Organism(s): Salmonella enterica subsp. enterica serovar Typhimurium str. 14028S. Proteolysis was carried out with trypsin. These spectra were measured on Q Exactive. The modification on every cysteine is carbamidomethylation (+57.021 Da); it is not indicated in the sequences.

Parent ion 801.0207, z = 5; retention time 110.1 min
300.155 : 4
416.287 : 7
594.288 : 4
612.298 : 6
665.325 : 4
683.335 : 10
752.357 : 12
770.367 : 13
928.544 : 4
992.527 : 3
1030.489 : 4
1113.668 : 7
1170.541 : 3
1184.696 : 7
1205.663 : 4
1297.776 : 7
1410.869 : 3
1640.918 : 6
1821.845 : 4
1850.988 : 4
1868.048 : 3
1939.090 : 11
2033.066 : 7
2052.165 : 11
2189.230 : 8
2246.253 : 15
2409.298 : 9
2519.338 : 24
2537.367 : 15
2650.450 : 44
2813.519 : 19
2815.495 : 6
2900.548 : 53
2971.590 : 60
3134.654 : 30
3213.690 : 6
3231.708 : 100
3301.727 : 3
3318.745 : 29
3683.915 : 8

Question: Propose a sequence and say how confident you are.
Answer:
1. LADPNTASPYASYLQYGHIANIDDIIAGKKPATDLGVK (very high)

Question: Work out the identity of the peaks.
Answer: 300.16 is b3; 416.29 is y4; 594.29 is b6-18; 612.30 is b6; 665.33 is b7-18; 683.34 is b7; 752.36 is b8-18; 770.37 is b8; 928.54 is y9; 1030.49 is b10; 1113.67 is y11; 1170.54 is b12-18; 1184.70 is y12; 1297.78 is y13; 1410.87 is y14; 1640.92 is y16; 1868.05 is y18; 1939.09 is y19; 2052.17 is y20; 2189.23 is y21; 2246.25 is y22; 2409.30 is y23; 2537.37 is y24; 2650.45 is y25; 2813.52 is y26; 2900.55 is y27; 2971.59 is y28; 3134.65 is y29; 3213.69 is y30-18; 3231.71 is y30; 3301.73 is y31-17; 3318.75 is y31; 3683.92 is y35-18

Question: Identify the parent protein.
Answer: Periplasmic oligopeptide-binding protein OppA (oppA, P06202, Salmonella typhimurium), residues 126 to 163 (other genes whose proteins hold it: 9).

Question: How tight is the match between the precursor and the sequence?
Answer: Referenced to the computed m/z of 801.0189, the error is +2.2 ppm.

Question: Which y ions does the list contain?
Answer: y4, y9, y11, y12, y13, y14, y16, y18, y19, y20, y21, y22, y23, y24, y25, y26, y27, y28, y29, y30 and y31.